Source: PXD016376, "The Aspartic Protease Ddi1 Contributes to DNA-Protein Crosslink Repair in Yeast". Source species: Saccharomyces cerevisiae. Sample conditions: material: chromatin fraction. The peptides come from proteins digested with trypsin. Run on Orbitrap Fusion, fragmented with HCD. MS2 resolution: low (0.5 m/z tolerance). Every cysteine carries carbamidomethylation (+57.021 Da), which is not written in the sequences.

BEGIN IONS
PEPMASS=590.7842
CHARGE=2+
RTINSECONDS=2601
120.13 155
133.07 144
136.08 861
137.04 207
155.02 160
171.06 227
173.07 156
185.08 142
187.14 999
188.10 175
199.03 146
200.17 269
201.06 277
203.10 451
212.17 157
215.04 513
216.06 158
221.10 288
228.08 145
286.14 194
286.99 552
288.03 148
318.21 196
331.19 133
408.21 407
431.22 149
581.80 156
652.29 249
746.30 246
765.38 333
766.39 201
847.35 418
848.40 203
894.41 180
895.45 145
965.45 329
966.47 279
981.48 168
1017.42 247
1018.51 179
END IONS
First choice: YGLTAEDFEK[+8.0142]
Conf.: very strong, 99%
Monoisotopic mass: 1179.5539 Da; Share of listed intensity explained: 25%; Protein: ARS-binding factor 1 (ABF1, P14164); Observed mass: 1179.554 Da
Annotation:
imm. F	120.13
y1+	155.02
b2-H2O+	203.10
b2+	221.10
y3+	431.22
precursor-H2O++	581.80
y6+	746.30
y7+	847.35
y7+ isotope	848.40
y9+	1017.42
y9+ isotope	1018.51